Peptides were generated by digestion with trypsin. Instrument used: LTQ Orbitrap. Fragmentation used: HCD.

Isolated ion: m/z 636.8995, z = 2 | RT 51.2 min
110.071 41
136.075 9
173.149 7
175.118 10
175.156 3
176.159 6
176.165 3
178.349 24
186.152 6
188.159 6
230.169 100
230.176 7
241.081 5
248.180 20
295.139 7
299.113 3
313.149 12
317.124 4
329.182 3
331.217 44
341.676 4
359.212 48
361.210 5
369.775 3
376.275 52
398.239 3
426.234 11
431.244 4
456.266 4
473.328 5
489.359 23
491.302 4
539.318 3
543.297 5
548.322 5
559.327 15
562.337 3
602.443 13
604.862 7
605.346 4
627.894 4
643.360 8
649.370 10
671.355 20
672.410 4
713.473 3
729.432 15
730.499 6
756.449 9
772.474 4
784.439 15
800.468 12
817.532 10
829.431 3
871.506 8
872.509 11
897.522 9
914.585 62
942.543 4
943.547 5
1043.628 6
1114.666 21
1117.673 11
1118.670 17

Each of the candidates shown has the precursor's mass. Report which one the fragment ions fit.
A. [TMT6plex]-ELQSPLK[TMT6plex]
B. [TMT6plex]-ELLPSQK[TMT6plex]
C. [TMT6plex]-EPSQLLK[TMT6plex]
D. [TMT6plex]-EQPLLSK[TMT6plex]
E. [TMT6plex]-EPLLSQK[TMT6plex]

Candidate C.

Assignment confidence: 99%
Annotated peaks:
tag ion	230.169
internal PSQ-H2O	295.139
internal PSQ	313.149
internal SQL	329.182
a1	331.217
b1	359.212
y1	376.275
internal PSQL	426.234
b2	456.266
y2	489.359
internal PSQLL	539.318
b3	543.297
y3	602.443
parent-H2O++	627.894
a4	643.360
b4	671.355
y4-NH3	713.473
y4	730.499
a5	756.449
b5	784.439
y5	817.532
b6	897.522
y6	914.585